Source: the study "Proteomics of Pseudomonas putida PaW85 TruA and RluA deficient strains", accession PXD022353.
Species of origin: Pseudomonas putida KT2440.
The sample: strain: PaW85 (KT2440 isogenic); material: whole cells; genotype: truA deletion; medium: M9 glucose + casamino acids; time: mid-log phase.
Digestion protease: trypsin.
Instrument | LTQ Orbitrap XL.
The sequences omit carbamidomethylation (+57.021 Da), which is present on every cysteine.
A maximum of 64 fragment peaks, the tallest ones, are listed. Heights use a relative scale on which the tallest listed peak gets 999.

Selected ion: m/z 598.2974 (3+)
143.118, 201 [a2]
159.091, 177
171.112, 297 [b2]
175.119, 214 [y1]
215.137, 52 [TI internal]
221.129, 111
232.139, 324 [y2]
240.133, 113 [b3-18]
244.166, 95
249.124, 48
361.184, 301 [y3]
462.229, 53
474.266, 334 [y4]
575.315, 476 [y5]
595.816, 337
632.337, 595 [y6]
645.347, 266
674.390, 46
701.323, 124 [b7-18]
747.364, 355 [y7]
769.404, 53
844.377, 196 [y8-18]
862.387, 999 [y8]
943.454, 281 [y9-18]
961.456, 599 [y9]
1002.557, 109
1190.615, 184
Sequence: VASSLCTIVDDGTLEGR
Probability: 99%
Calculated mass: 1791.8673 Da | Precursor neutral mass: 1791.870 Da | Order not shown by the fragments: V1-A2, S3-I8